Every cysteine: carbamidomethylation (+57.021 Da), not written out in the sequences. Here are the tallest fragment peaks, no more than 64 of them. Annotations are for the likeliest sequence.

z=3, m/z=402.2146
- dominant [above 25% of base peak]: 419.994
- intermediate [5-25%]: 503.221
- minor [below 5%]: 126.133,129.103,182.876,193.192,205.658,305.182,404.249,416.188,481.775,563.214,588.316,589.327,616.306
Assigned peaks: y3 (305.182) | y4 (404.249) | y6 (589.327) | b4 (416.188) | b5 (503.221) | b6 (616.306) | y1-H2O (129.103)
Call: SRGDSINAVGTK, 90%
Chemical formula: C48H85N17O19 | Calculated mass: 1203.6208 Da | Precursor mass error: +1.0 ppm | Explained intensity: 21% | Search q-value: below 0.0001

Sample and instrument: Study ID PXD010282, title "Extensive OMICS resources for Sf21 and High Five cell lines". Species in the dataset: Spodoptera frugiperda and Trichoplusia ni. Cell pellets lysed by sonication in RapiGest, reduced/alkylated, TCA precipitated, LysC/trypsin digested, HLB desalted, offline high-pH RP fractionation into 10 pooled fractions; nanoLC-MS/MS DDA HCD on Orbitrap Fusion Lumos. The peptides come from proteins digested with trypsin. Multiply charged fragments may be listed at their singly charged m/z, since the data were charge-deconvoluted.